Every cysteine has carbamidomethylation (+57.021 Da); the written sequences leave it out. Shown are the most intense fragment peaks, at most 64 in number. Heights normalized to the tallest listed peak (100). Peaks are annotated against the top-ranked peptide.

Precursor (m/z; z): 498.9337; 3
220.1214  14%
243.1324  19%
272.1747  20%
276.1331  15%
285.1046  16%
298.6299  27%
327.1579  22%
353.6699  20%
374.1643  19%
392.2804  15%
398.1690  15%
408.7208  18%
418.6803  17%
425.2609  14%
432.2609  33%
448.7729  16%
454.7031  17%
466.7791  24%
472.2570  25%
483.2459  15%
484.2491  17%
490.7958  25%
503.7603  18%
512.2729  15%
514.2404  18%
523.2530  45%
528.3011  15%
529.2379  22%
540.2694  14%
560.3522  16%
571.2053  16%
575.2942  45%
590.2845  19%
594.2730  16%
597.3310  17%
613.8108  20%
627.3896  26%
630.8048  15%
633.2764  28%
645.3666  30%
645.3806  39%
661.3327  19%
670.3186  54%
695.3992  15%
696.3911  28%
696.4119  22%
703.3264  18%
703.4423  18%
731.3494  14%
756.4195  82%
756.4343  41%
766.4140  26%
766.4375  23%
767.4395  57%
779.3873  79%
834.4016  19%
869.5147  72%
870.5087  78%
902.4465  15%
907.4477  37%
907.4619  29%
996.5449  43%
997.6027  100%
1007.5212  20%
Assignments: 472.2570 b(4)-NH3, 503.7603 y(9)++, 575.2942 y(4), 645.3666 b(6), 779.3873 y(6), 907.4477 y(8)
Proposed sequence: KVFNVGAGFYHQK
Confidence in the match: fairly high
Modifications: none; Elemental formula: C71H103N19O17; Calculated monoisotopic mass: 1493.7779 Da; Precursor error: +0.9 ppm; Share of listed intensity explained: 13%; Bonds covered: 5 of 12; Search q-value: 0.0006; Measured neutral mass: 1493.779 Da

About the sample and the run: The sample was obtained from Chryseobacterium nematophagum. Recorded for this sample: material: culture supernatant (secreted proteins); genotype: wild type; time: overnight culture; extract: TCA precipitation. The enzyme used for digestion was trypsin. MS/MS acquired on timsTOF HT.